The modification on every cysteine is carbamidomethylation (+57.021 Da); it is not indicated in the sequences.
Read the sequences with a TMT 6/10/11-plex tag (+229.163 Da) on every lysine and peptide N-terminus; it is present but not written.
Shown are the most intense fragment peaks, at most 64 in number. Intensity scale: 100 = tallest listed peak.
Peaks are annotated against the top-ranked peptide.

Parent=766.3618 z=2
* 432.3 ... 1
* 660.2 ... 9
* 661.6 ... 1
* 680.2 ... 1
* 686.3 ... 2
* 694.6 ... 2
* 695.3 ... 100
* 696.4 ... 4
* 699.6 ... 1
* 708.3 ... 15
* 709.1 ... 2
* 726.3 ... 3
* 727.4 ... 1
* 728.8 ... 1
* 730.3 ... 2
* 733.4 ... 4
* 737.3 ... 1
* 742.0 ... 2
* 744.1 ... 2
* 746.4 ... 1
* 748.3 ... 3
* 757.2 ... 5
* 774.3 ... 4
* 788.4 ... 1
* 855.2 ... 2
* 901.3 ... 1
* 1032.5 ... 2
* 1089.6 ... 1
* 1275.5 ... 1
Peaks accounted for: 744.1 is y(6); 660.2 is b(4); 788.4 is b(5) +Q; 1032.5 is b(7) +LM; 726.3 is y(6)-H2O; 774.3 is y(7)-H3PO4; 855.2 is y(7)-NH3; 757.2 is p-H2O++; 727.4 is y(6)-H2O isotope
Top candidate: AMLDQLMGTS(+79.97)R (0.55); or AMLDQLMGT(+79.97)SR (0.35)
Observed mass: 1530.709 Da

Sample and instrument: The sample derives from Homo sapiens. Sample details: strain: HEK293T; material: cells; extract: phosphopeptide enrichment (Fe-NTA); fraction: 6. Protein cleavage by trypsin. Setup: Orbitrap Fusion Lumos, CID. Fragments were measured at unit resolution, so match them within 0.5 m/z.